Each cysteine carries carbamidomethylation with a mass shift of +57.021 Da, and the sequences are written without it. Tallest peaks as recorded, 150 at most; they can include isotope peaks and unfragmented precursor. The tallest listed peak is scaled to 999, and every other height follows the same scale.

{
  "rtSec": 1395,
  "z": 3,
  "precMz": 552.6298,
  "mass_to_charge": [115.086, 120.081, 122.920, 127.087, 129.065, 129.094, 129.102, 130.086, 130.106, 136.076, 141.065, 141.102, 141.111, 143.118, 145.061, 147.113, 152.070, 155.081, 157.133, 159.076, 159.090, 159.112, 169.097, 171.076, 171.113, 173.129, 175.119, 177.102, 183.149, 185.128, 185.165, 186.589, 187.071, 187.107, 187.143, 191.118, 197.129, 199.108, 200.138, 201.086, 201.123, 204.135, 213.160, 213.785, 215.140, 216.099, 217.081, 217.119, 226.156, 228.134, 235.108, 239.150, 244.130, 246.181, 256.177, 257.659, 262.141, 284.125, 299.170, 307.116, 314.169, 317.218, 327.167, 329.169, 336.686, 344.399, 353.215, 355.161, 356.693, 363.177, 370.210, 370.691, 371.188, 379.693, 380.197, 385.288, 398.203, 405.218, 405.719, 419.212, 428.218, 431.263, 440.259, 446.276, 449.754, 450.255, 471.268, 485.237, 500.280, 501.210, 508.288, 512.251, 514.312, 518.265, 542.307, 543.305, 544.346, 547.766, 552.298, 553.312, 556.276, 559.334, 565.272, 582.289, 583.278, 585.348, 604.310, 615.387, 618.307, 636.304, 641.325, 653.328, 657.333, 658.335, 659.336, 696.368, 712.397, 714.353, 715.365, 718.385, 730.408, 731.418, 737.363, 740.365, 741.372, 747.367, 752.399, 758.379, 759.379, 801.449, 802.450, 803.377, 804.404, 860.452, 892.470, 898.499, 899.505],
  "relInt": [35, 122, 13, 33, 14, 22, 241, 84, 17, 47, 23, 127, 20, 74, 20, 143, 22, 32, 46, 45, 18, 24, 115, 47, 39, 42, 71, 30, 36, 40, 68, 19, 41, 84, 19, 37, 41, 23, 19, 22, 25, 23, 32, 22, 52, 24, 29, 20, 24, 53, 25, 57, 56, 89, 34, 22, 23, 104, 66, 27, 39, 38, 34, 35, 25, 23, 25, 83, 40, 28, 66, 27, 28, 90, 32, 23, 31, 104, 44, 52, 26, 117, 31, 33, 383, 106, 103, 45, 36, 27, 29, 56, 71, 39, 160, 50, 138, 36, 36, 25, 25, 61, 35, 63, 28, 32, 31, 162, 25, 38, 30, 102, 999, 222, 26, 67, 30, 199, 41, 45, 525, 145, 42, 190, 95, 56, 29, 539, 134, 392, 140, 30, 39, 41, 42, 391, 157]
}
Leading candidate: VRTNADTPADALNAVK (prob. 0.99)
Modifications: none
Calculated mass: 1654.8638 Da
Error: +2.2 ppm
Matched intensity: 71%
Cleavages seen: 13 of 15
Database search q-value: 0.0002
Organism: Anaerostipes caccae
Precursor neutral mass: 1654.868 Da
Labelled peaks: 120.081 [b2-NH3++], 129.102 [y1-H2O], 130.086 [y1-NH3], 130.106 [y1-H2O 13C], 141.102 [PA-CO internal], 143.118 [AV-CO internal], 147.113 [y1], 157.133 [AL-CO internal], 159.076 [AD-CO internal], 159.112 [y3++], 169.097 [PA internal], 171.113 [AV internal], 185.128 [AL internal], 187.071 [AD internal], 199.108 [TP internal], 200.138 [LN-CO internal], 216.099 [TN internal], 217.081 [DT internal], 228.134 [LN internal], 239.150 [b2-NH3], 246.181 [y2], 256.177 [b2], 284.125 [PAD internal], 299.170 [ALN internal], 317.218 [y3], 329.169 [b6++], 355.161 [PADA internal], 370.210 [ALNA internal], 370.691 [b7-H2O++], 379.693 [b7++], 380.197 [b7++ 13C], 419.212 [b8-H2O++], 428.218 [b8++], 431.263 [y4], 449.754 [y9++], 450.255 [y9++ 13C], 471.268 [b4], 500.280 [y10++], 512.251 [b10-H2O++], 514.312 [a5], 542.307 [b5], 543.305 [b5 13C], 544.346 [y5], 547.766 [b11-H2O++], 582.289 [PADALN internal], 604.310 [b12-H2O++], 615.387 [y6], 641.325 [y13-H2O++], 657.333 [b6], 658.335 [b6 13C], 659.336 [b6 13C2], 712.397 [y7-H2O], 730.408 [y7], 740.365 [b7-H2O], 741.372 [b7-H2O 13C], 758.379 [b7], 759.379 [b7 13C], 801.449 [y8], 802.450 [y8 13C], 898.499 [y9], 899.505 [y9 13C]

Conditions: Species listed for the study: Anaerostipes caccae and Pseudoramibacter alactolyticus. Sample conditions: material: cells; time: mid-exponential phase. enzyme=trypsin. Instrument = Q Exactive; fragmentation = HCD.